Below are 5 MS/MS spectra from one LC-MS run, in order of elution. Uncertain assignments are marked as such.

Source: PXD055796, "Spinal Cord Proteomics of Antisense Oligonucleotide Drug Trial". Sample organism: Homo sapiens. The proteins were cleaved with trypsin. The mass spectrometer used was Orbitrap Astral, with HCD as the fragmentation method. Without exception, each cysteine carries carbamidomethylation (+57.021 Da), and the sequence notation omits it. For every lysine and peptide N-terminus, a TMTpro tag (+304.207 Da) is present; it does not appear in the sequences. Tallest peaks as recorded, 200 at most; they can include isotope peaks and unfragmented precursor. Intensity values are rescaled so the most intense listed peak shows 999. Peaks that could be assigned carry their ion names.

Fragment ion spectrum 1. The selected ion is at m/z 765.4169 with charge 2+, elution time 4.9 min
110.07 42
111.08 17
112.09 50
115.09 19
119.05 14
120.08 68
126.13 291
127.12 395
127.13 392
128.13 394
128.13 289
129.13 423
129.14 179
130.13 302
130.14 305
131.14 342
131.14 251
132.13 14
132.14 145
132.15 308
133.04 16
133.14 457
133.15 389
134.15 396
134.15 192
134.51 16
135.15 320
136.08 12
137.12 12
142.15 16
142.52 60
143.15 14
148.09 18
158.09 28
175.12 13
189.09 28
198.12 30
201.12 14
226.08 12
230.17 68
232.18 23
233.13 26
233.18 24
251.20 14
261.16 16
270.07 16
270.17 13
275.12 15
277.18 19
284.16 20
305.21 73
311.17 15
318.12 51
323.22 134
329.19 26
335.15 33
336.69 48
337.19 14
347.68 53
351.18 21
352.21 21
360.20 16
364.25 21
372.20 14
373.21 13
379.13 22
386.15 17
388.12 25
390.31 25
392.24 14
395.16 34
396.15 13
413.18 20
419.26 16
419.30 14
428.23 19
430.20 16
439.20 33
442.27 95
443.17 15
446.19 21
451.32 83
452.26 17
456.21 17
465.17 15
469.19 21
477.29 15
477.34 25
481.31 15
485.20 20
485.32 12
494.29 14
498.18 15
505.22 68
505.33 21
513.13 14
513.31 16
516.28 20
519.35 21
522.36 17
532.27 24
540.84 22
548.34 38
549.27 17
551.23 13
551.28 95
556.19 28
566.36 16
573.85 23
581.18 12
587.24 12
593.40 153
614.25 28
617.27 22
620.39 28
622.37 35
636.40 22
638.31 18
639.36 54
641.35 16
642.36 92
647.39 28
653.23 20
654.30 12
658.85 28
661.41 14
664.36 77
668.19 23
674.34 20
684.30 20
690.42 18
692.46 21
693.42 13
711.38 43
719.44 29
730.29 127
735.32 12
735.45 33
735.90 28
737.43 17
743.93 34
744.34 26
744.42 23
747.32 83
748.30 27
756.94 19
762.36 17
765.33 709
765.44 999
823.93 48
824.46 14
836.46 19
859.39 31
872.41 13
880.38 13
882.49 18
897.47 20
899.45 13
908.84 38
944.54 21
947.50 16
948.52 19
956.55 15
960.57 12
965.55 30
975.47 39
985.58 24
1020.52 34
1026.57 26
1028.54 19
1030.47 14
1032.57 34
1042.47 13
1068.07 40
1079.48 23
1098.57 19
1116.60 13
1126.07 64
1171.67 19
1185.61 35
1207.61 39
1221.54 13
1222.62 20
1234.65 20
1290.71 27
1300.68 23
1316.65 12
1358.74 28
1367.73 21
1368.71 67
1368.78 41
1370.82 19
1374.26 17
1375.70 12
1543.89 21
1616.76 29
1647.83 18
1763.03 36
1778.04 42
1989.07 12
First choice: not identified
Measured neutral mass: 1528.819 Da

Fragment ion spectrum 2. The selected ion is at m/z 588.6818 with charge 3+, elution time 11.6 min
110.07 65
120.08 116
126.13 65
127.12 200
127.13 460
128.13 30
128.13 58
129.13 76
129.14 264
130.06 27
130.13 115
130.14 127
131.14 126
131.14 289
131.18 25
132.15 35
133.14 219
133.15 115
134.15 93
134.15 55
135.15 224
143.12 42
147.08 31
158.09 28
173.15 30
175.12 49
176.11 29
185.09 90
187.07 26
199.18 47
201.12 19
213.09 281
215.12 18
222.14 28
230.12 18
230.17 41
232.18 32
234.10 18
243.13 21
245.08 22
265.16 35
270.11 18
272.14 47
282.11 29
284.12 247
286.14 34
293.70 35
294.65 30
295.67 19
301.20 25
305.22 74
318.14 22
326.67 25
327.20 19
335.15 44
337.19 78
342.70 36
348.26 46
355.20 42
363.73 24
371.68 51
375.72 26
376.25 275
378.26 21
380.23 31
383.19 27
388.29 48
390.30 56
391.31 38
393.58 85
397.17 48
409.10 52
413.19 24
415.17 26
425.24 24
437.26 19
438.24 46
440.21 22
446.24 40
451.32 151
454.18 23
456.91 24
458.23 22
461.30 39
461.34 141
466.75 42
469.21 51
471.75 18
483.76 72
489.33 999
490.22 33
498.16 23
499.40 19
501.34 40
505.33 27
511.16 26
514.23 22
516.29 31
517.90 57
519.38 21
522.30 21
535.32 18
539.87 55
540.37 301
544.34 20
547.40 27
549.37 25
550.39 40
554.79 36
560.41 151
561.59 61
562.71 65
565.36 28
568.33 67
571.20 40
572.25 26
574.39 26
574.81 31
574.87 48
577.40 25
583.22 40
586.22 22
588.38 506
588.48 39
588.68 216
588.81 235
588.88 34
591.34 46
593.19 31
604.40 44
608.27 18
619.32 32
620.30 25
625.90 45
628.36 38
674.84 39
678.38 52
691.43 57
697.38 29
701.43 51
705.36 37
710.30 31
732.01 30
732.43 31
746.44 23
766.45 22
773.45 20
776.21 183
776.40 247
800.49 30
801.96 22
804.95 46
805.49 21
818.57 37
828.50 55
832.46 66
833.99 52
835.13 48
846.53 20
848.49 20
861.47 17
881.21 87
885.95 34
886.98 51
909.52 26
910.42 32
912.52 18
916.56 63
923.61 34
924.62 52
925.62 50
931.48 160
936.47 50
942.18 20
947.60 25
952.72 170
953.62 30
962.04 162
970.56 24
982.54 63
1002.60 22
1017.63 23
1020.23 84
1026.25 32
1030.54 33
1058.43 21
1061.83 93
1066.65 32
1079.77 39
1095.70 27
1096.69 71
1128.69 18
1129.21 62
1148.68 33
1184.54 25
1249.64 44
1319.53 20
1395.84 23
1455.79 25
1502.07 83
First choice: no confident match
Measured neutral mass: 1763.024 Da

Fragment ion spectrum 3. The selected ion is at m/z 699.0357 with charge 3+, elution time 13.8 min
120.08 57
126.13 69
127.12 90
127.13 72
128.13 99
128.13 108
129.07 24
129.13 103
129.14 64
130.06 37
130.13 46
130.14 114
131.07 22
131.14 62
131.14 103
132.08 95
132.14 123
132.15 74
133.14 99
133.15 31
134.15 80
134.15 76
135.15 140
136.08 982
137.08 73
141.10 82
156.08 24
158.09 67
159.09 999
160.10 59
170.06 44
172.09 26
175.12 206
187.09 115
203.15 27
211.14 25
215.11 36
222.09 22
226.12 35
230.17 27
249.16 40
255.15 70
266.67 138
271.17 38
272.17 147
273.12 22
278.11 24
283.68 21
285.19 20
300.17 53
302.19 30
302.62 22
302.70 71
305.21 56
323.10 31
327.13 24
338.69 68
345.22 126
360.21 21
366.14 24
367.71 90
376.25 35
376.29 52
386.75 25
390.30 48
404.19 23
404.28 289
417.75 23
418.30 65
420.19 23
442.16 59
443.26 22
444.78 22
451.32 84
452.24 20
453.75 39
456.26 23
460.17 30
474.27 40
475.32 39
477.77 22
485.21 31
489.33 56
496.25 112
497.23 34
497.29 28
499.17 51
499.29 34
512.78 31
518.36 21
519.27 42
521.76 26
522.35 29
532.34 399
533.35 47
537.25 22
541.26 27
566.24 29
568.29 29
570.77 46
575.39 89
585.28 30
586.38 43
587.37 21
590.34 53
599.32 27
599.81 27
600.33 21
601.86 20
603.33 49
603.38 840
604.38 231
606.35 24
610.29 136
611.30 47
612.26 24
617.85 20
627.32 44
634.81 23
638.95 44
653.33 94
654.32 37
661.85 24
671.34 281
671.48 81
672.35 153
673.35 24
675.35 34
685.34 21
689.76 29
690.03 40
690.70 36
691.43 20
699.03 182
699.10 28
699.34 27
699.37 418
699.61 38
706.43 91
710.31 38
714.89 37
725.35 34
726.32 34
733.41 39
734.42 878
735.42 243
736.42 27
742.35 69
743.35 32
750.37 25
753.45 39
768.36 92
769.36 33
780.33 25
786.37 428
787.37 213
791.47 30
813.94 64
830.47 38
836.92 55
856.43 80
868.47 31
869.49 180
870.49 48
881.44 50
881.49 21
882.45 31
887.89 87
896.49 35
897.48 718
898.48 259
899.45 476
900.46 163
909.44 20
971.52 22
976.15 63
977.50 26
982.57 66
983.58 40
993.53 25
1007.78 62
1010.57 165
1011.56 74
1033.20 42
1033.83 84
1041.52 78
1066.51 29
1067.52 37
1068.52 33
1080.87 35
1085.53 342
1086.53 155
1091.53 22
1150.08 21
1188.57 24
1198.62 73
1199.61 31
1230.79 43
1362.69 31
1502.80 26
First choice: no reliable match
Measured neutral mass: 2094.085 Da

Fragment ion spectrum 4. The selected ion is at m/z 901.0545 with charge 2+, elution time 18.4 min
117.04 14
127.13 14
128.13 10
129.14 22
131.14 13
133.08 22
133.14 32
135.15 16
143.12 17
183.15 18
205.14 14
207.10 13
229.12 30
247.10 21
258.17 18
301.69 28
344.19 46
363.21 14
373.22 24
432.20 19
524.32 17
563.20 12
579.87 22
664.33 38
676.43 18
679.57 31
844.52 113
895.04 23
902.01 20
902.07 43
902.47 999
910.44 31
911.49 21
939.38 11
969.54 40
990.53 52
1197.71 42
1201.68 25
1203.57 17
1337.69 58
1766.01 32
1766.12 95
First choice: unidentified
Measured neutral mass: 1800.094 Da

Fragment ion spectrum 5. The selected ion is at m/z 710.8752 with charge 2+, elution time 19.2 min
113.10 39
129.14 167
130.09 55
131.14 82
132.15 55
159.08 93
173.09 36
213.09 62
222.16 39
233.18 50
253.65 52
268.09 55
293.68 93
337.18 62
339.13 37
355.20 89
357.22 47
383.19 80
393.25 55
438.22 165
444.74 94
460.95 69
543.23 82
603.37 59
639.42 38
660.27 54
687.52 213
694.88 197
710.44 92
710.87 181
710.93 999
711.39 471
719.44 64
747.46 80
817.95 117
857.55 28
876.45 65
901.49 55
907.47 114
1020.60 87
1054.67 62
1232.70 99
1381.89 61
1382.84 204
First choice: unknown
Measured neutral mass: 1419.736 Da